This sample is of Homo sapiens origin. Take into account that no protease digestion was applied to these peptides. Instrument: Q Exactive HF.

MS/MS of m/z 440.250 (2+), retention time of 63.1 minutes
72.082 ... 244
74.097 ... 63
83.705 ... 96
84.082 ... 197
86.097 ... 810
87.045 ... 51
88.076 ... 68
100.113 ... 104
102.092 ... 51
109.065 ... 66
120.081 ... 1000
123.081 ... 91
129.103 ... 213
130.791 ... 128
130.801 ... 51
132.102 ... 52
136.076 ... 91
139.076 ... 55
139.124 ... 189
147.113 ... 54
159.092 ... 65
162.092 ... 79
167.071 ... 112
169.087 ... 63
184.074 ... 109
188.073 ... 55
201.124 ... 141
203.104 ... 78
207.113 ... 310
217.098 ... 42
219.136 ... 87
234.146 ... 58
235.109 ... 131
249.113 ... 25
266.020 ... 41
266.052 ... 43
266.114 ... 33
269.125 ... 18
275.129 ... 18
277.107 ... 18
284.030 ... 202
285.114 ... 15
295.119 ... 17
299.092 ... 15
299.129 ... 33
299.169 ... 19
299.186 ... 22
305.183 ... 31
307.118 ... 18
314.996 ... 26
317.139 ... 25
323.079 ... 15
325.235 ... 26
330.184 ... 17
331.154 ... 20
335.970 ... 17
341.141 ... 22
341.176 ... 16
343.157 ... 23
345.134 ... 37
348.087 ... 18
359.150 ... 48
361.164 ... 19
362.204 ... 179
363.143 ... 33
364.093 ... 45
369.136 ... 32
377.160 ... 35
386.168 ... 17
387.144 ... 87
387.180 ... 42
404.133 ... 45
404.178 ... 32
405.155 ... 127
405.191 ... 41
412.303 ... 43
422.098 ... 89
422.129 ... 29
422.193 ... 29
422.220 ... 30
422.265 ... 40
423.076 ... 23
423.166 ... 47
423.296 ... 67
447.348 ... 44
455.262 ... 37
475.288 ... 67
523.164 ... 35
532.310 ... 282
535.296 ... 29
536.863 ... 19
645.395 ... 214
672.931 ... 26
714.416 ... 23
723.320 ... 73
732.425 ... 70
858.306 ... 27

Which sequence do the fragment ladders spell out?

Precursor record: m/z 440.250 | charge 2+ | neutral mass 878.485 Da.

y series, read from the C-terminus, starting from water plus a proton (19.018):
y1 147.113: +128.095 = K
y2 234.146: +87.033 = S
y3 305.183: +71.037 = A
y4 362.204: +57.021 = G
y5 475.288: +113.084 = L/I
y6 532.310: +57.022 = G
y7 645.395: +113.085 = L/I
y8 732.425: +87.030 = S
Interval from the last y ion to the full peptide (MH+): 147.07 = F

The match is the peptide FSLGIGASK. Its calculated mass is 878.486 Da. The steps do not tell L from I, so the letters chosen there are not shown by the ladders.

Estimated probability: 99%
Peak assignments: immonium F 120.08 | immonium L/I 86.10 | a(2) 207.11 | y(6) 532.31 | y(7) 645.40 | y(1)-H2O 129.10 | immonium K-NH3 84.08 | y(4) 362.20 | int. SL 201.12 | b(2) 235.11 | y(8) 732.43 | y(5) 475.29 | y(2) 234.15 | y(1) 147.11 | b(2)-H2O 217.10 | y(3) 305.18 | y(8)-H2O 714.42 | b(3)-H2O 330.18